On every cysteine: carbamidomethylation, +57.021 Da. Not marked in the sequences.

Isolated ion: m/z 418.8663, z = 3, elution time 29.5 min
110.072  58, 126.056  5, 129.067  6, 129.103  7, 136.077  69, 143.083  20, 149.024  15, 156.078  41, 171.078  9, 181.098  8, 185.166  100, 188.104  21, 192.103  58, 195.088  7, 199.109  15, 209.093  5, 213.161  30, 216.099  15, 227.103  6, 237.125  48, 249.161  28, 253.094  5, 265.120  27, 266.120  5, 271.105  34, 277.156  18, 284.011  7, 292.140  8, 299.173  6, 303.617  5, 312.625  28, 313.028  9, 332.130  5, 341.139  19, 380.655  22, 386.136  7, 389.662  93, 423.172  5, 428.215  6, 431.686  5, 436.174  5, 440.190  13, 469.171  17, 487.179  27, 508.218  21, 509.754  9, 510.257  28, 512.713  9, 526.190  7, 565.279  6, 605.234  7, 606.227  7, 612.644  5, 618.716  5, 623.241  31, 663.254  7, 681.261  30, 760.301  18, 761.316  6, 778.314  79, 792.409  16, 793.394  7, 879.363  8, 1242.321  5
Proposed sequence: VLYTPGHTDDH
Estimated probability: 0.99
Formula: C55H79N15O19; Theoretical neutral mass: 1253.5677 Da; Share of listed intensity explained: 75%; Bond coverage: 9 of 10; Protein: Endoribonuclease LACTB2 (LACTB2, Q53H82); Order not fixed by the main ion series: V1-L2
Peak identities: 110.072 H immonium, 136.077 Y immonium, 156.078 y(1), 181.098 TP-H2O internal, 185.166 a(2), 195.088 GH internal, 199.109 TP internal, 213.161 b(2), 237.125 YT-CO internal, 249.161 LY-CO internal, 253.094 y(2)-H2O, 265.120 YT internal, 271.105 y(2), 277.156 LY internal, 292.140 PGH internal, 303.617 y(5)-H2O²⁺, 312.625 y(5)²⁺, 332.130 y(6)-H2O²⁺, 341.139 y(6)²⁺, 380.655 y(7)-H2O²⁺, 386.136 y(3), 389.662 y(7)²⁺, 440.190 y(8)²⁺, 469.171 y(4)-H2O, 487.179 y(4), 508.218 PGHTD internal, 512.713 y(9)-H2O²⁺, 606.227 y(5)-H2O, 623.241 PGHTDD internal, 663.254 y(6)-H2O, 681.261 y(6), 760.301 y(7)-H2O, 778.314 y(7), 879.363 y(8)

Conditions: The sample was obtained from Homo sapiens. Fragmentation was done with HCD.